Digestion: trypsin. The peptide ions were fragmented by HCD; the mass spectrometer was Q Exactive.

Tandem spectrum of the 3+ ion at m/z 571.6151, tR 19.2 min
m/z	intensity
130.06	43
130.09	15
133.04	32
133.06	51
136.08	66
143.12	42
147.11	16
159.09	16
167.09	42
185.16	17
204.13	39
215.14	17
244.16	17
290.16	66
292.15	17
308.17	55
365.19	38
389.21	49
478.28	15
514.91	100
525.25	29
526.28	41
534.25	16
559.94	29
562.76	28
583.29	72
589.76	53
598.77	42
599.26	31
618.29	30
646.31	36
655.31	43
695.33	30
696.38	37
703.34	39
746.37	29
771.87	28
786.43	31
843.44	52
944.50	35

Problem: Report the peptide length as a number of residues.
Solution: 15 residues in total.

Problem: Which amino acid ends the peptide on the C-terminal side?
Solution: It is lysine (K).

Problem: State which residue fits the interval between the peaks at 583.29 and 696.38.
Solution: The gap amounts to 113.09; the matching residue is leucine or isoleucine (L/I) at residue mass 113.08.

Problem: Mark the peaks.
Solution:
y1 147.11
y2 204.13
y4 389.21
y5 583.29
y5++ 292.15
y6 696.38
y7 843.44
y8 944.50
y10++ 618.29
y12++ 703.34
y13++ 771.87
y13+++ 514.91
b3 308.17
b4 365.19
b5 478.28
y1-NH3 130.09
b3-H2O 290.16
a2 143.12
C(cam) immonium 133.04

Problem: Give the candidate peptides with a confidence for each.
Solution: GLHGIC[Carbamidomethyl]MTFLH[Carbamidomethyl]NAGK
Probability correct: 0.90